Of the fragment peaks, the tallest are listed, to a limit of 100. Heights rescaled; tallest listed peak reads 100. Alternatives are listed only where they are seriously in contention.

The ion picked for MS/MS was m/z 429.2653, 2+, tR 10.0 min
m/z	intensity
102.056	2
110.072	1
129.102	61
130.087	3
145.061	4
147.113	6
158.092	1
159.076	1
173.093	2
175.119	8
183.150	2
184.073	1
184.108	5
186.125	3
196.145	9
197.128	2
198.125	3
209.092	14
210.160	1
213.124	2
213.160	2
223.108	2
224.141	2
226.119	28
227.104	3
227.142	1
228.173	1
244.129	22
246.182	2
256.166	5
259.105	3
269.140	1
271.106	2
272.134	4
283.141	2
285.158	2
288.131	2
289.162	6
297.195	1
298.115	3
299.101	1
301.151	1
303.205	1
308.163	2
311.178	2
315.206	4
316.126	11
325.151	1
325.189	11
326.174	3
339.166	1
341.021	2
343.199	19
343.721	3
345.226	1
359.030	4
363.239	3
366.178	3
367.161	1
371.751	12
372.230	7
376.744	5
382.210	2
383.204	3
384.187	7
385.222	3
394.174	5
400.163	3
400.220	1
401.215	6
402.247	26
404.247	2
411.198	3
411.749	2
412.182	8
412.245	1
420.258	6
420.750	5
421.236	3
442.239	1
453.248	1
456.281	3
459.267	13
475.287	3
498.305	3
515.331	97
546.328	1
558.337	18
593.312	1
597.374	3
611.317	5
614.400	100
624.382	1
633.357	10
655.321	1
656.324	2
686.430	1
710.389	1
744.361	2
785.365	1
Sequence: DKVILNR, tentative, 50%; or DKVLLNR, tentative, 50%
These differ only by I and L, which have the same mass.
Ion assignments for the leading candidate:
mz,ion
175.12,y1
289.16,y2
402.25,y3
515.33,y4
614.40,y5
371.75,y6^2
244.13,b2
343.20,b3
456.28,b4
158.09,y1-NH3
272.13,y2-NH3
385.22,y3-NH3
498.31,y4-NH3
597.37,y5-NH3
363.24,y6-NH3^2
226.12,b2-H2O
227.10,b2-NH3
325.19,b3-H2O
326.17,b3-NH3
315.21,a3
420.26,precursor-H2O^2
420.75,precursor-NH3^2
213.16,int. VI
228.17,int. KV

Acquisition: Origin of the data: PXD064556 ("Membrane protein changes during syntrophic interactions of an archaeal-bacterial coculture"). The study covers Nitratidesulfovibrio vulgaris str. Hildenborough and Methanococcus maripaludis S2. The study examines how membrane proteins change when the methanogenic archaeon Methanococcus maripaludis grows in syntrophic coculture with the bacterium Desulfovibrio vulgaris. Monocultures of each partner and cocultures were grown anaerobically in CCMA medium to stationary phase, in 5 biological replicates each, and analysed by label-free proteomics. The sample: treatment: monoculture; material: whole cells; medium: CCMA medium, anaerobic, 37 °C; time: stationary phase. Proteins were cut into peptides with trypsin. Setup: Orbitrap Exploris 480, HCD.